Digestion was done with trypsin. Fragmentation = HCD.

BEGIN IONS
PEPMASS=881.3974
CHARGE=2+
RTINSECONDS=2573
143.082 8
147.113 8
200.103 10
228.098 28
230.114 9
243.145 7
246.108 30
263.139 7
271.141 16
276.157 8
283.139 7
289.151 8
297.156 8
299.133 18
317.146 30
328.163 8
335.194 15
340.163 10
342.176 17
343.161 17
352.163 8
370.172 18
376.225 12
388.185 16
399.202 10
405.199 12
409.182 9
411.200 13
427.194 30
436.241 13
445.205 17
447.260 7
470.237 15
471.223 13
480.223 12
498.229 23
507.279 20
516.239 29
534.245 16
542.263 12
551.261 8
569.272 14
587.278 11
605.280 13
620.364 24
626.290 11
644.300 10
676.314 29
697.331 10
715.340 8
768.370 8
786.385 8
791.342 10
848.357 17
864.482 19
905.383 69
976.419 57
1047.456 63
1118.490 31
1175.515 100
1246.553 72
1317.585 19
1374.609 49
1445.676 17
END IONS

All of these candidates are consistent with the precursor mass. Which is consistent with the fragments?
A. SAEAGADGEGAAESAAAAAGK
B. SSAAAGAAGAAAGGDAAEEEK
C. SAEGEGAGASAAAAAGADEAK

The peptide is SSAAAGAAGAAAGGDAAEEEK (B).

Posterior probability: 99%
Ion assignments: [(1175.515, "y13"), (1246.553, "y14"), (905.383, "y9"), (1047.456, "y11"), (976.419, "y10"), (1374.609, "y16"), (1118.490, "y12"), (317.146, "b4"), (246.108, "b3"), (427.194, "b6-H2O"), (676.314, "y6"), (516.239, "b7"), (228.098, "b3-H2O"), (498.229, "b7-H2O"), (1317.585, "y15"), (299.133, "b4-H2O"), (370.172, "b5-H2O"), (445.205, "b6"), (848.357, "y8"), (388.185, "b5"), (271.141, "internal AAAG"), (534.245, "y4"), (569.272, "b8-H2O"), (605.280, "y5"), (405.199, "y3"), (587.278, "b8"), (626.290, "b9-H2O"), (644.300, "b9"), (200.103, "internal AAG"), (791.342, "y7"), (697.331, "b10-H2O"), (230.114, "internal SAA"), (276.157, "y2"), (147.113, "y1"), (143.082, "internal AA"), (715.340, "b10"), (786.385, "b11"), (768.370, "b11-H2O"), (289.151, "a4")]